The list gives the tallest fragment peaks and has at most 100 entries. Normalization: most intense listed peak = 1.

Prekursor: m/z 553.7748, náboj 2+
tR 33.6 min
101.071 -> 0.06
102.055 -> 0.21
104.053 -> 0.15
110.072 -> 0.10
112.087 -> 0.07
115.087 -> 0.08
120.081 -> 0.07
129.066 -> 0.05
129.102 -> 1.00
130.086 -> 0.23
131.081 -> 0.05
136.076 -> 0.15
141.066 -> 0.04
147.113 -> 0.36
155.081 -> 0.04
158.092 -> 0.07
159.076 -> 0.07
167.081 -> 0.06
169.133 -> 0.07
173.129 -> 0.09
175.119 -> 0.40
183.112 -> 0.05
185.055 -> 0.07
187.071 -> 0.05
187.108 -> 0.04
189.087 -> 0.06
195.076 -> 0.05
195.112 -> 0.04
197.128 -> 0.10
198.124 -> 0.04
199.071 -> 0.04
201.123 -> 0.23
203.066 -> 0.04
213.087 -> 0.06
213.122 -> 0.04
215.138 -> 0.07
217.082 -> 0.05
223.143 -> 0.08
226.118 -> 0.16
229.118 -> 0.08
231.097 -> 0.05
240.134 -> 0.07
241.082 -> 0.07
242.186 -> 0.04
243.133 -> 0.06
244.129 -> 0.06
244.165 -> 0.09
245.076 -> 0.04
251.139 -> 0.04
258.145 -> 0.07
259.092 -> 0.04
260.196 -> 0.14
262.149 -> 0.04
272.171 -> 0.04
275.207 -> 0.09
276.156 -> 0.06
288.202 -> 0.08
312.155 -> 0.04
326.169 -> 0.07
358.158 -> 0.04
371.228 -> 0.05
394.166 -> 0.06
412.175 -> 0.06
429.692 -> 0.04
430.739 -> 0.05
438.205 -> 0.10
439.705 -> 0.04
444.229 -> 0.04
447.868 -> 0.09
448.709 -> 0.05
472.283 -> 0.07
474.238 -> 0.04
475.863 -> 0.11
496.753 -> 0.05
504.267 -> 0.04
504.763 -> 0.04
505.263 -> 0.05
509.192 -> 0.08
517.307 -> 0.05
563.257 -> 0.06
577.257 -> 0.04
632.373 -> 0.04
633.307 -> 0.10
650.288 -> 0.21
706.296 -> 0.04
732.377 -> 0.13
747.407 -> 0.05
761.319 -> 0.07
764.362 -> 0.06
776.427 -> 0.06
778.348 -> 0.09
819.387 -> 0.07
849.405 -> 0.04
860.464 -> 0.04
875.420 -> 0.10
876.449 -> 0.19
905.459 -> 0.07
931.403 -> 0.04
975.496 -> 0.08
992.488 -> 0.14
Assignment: MDKVEDELK
Certainty: 0.99
Other possibilities: none found
Modifications: none
Molecular formula: C46H79N11O18S
Monoisotopic mass: 1105.5325 Da
Precursor error: +2.3 ppm
Explained intensity: 30%
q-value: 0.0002
Protein: Structural maintenance of chromosomes protein 1A (SMC1A, Q14683)
Location: 256-264
Organism: Homo sapiens
Neutral mass: 1105.535 Da
Order taken from the database: D6-E7
Interpreted peaks: [(147.113, "y1"), (260.196, "y2"), (504.267, "y4"), (633.307, "y5"), (732.377, "y6"), (860.464, "y7"), (430.739, "y7²⁺"), (975.496, "y8"), (474.238, "b4"), (129.102, "y1-H2O"), (130.086, "y1-NH3"), (242.186, "y2-H2O"), (371.228, "y3-H2O"), (102.055, "Imm-E"), (104.053, "Imm-M")]

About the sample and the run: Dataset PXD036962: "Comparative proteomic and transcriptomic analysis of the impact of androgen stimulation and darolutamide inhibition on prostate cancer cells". The sample material stems from Homo sapiens. Androgen-sensitive VCaP prostate cancer cells were stimulated with the synthetic androgen R1881 and treated with the AR antagonist darolutamide, and profiled by label-free proteomics at two time points. The study compares protein responses with transcript responses to androgen stimulation and AR inhibition. The sample: strain: VCaP; material: prostate cancer cell line. enzyme=trypsin. These are HCD spectra acquired on Q Exactive Plus.